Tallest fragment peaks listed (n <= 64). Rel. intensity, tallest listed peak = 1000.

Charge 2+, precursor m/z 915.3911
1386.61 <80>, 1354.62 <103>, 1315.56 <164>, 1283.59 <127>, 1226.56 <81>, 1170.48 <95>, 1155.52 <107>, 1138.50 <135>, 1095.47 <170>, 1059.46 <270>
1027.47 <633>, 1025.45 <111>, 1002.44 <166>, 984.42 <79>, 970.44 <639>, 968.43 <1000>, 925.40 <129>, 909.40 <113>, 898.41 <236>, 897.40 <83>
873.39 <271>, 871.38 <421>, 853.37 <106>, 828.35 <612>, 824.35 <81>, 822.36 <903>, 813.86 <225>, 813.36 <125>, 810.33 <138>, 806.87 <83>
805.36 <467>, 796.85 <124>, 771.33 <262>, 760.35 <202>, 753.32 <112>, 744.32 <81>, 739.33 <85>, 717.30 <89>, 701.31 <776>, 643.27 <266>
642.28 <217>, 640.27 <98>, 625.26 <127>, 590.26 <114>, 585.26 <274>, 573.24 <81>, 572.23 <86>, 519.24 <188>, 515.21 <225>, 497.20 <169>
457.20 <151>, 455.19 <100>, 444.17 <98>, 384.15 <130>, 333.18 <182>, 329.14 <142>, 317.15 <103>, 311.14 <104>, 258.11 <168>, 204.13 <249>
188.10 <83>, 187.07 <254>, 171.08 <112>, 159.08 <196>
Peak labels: [(204.13, "y2"), (333.18, "y3"), (519.24, "y5"), (1002.44, "y10"), (1059.46, "y11"), (1315.56, "y14"), (1386.61, "y15"), (822.36, "y18^2+"), (187.07, "b2"), (444.17, "b5"), (515.21, "b6"), (572.23, "b7"), (643.27, "b8"), (771.33, "b9"), (828.35, "b10"), (701.31, "y7-H2O"), (871.38, "y9-H2O"), (984.42, "y10-H2O"), (1170.48, "y12-NH3"), (585.26, "y12-H2O^2+"), (813.36, "y18-H2O^2+"), (813.86, "y18-NH3^2+"), (497.20, "b6-H2O"), (625.26, "b8-H2O"), (753.32, "b9-H2O"), (810.33, "b10-H2O"), (159.08, "a2"), (171.08, "int. P(+15.99)G"), (258.11, "int. P(+15.99)GS"), (329.14, "int. P(+15.99)GSA"), (457.20, "int. P(+15.99)GSAGA")]
Proposed peptide: GEP(+15.99)GSAGAQGP(+15.99)P(+15.99)GP(+15.99)SGEEGK
Reliability: 70%

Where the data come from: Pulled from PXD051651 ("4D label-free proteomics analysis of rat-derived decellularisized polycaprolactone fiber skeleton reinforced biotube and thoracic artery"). Taxonomy: Rattus norvegicus. The sample: material: decellularized polycaprolactone fiber reinforced biotube. Digestion protease: trypsin. The instrument was Orbitrap Fusion, and the fragmentation method was HCD.